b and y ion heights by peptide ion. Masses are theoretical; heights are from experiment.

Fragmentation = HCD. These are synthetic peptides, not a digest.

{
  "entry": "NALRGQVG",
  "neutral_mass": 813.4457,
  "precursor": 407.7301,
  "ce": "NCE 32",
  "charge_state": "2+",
  "peakList": [[175.1077, 340, "y2"], [186.0873, 390, "b2"], [455.2725, 240, "b4"], [512.2939, 280, "b5"], [516.2889, 180, "y5"], [629.3729, 890, "y6"], [640.3525, 1000, "b6"], [700.4100, 330, "y7"]]
}

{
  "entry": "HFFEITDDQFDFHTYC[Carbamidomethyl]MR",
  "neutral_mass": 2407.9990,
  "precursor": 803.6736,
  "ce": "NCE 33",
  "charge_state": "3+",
  "peakList": [[175.1190, 540, "y1"], [285.1346, 1000, "b2"], [432.2030, 80, "b3"], [434.1837, 110, "y6(2+)"], [466.1901, 210, "y3"], [507.7178, 110, "y7(2+)"], [561.2456, 130, "b4"], [629.2534, 350, "y4"], [674.3297, 200, "b5"], [730.3011, 710, "y5"], [760.3083, 70, "y11(2+)"], [867.3600, 500, "y6"], [868.3456, 300, "y13(2+)"], [1005.4312, 100, "b8"], [1014.4284, 520, "y7"], [1062.9431, 110, "y16(2+)"], [1129.4553, 260, "y8"], [1276.5238, 260, "y9"]]
}

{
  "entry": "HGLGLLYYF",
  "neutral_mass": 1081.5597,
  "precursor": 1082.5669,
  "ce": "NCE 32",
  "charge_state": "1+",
  "peakList": [[166.0863, 40, "y1"], [195.0876, 460, "b2"], [308.1717, 330, "b3"], [329.1496, 100, "y2"], [365.1932, 540, "b4"], [478.2773, 1000, "b5"], [591.3613, 730, "b6"], [754.4246, 520, "b7"], [917.4880, 230, "b8"]]
}

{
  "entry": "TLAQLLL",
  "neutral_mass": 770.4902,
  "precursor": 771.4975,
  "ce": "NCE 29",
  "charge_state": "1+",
  "peakList": [[132.1019, 280, "y1"], [215.1390, 280, "b2"], [245.1860, 200, "y2"], [286.1761, 130, "b3"], [414.2347, 430, "b4"], [486.3286, 130, "y4"], [527.3188, 990, "b5"], [640.4028, 1000, "b6"]]
}